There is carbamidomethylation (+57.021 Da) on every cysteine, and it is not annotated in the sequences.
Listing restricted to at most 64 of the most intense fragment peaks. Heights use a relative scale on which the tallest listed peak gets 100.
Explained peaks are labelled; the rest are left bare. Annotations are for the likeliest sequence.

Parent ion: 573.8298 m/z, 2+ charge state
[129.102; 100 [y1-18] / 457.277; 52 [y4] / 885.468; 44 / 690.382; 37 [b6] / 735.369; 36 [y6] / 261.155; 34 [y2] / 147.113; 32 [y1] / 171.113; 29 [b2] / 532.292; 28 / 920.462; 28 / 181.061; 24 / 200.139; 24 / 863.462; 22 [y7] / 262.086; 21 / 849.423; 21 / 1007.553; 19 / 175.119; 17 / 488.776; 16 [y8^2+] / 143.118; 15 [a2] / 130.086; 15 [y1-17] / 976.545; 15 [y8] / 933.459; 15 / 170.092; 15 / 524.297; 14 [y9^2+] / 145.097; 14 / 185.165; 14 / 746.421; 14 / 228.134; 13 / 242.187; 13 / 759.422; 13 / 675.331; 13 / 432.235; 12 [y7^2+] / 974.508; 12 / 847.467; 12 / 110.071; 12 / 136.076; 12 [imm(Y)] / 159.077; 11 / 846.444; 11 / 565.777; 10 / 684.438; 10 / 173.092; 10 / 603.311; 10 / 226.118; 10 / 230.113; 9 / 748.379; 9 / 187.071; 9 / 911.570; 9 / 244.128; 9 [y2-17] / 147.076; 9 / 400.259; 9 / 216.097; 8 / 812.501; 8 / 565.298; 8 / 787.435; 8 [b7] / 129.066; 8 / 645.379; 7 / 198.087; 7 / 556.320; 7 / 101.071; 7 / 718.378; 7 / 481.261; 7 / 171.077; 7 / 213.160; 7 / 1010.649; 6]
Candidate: VALKYDPVNK
Probability correct: 99%
Modified residues: none; Formula: C53H87N13O15; Theoretical neutral mass: 1145.6445 Da; Precursor error: +0.5 ppm; Bonds covered: 8 of 9; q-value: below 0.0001; Source protein: Small ribosomal subunit protein uS8 (rpsH, A0A139L2R7); Residues: 60-69; Organism: Bacteroides intestinalis; Precursor neutral mass: 1145.645 Da; Order not shown by the fragments: Y5-D6
Further peaks fit a co-eluting peptide: SSTSCSVVVQGVKPGVK (3+), giving y4 400.259, y7 684.438, y8 812.501, y9 911.570

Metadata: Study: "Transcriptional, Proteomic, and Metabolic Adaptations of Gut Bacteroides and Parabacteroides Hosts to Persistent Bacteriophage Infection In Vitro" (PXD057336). Digestion protease: trypsin. Mass spectrometer Orbitrap Exploris 480, fragmentation HCD.